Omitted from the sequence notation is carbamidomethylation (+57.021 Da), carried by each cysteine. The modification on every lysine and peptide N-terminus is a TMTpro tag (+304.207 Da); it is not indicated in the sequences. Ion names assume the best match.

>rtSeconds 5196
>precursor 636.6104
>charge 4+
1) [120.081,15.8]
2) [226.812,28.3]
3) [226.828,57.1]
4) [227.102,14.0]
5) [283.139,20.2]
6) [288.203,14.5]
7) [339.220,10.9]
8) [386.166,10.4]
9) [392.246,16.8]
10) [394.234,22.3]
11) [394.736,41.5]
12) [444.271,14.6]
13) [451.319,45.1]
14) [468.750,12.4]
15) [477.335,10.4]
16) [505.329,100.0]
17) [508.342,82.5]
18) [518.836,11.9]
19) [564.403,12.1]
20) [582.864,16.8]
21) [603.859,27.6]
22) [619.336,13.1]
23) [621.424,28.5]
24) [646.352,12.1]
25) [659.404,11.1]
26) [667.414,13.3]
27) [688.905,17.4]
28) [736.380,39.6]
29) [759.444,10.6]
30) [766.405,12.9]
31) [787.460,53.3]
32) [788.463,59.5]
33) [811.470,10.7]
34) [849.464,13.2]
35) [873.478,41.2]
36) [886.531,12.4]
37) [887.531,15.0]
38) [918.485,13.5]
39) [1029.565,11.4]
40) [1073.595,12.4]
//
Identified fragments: y1 451.319 | y2 508.342 | y3 621.424 | b5 736.380 | b6 849.464 | b7-H2O 918.485 | internal-NSSP 386.166 | immonium F 120.081
Proposed sequence: GASSEISLFNSSPEVILGK - good
Modifications: only the fixed ones
Precursor mass error: -0.6 ppm
Bonds covered: 5 of 18
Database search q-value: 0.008
Protein: DUF992 domain-containing protein (Bd2918, Q6MJ65)
Location: 144-162
Order not fixed by the main ion series: G1-E5, S7-I16

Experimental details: Sample origin: Bdellovibrio bacteriovorus HD100. Conditions of this sample: strain: HD100 and K-12 MG1655; material: cell pellet; genotype: wild type; medium: Ca/HEPES buffer. Enzyme used for proteolysis: trypsin. The mass spectrometer used for acquisition was Orbitrap Fusion Lumos.